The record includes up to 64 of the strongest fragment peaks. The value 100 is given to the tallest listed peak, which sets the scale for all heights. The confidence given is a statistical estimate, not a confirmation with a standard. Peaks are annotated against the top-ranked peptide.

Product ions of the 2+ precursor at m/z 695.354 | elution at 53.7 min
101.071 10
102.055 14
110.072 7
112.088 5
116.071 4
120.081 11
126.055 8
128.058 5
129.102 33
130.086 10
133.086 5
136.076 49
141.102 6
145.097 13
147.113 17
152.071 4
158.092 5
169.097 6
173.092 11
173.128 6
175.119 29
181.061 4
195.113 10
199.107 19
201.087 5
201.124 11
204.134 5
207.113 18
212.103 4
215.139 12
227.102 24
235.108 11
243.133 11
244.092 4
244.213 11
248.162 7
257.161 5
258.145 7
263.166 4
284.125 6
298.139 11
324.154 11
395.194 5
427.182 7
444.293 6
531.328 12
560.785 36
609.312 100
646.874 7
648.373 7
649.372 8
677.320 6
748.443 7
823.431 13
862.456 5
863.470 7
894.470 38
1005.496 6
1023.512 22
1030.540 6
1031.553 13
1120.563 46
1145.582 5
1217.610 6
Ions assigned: 175.119 [y1], 444.293 [y4], 531.328 [y5], 823.431 [y7], 894.470 [y8], 1023.512 [y9], 1120.563 [y10], 560.785 [y10^2], 1217.610 [y11], 609.312 [y11^2], 173.092 [b2], 158.092 [y1-NH3], 257.161 [y2-NH3], 1005.496 [y9-H2O], 145.097 [a2], 141.102 [internal-AP-CO], 169.097 [internal-AP], 195.113 [internal-PP], 199.107 [internal-PE-CO], 201.087 [internal-EA], 227.102 [internal-PE], 258.145 [internal-SGL], 298.139 [internal-PEA], 324.154 [internal-PPE], 395.194 [internal-APPE], 427.182 [internal-PEAE], 102.055 [imm(E)], 112.088 [imm(R-NH3)], 136.076 [imm(Y)]
Sequences that fit:
  TAPPEAEYSGLVR (prob. 0.99)
Formula: C61H96N16O21 | Calculated monoisotopic mass: 1388.6936 Da | Cleavages seen: 8 of 12 | Species: Homo sapiens | Measured neutral mass: 1388.693 Da | Residues whose order the peaks leave open: T1-A2, E7-Y8, G10-V12

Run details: Sample species: Homo sapiens. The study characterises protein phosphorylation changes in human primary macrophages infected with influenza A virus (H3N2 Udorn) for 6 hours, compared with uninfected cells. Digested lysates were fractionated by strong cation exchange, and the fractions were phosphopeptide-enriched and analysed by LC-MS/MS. Experimental condition: material: primary macrophages; treatment: influenza A virus infection (H3N2 Udorn); time: 6 h; extract: phosphopeptide enrichment (iron affinity); method: Q Exactive positive DDA top10 HCD, 110 min gradient. Note that fragmentation was by HCD.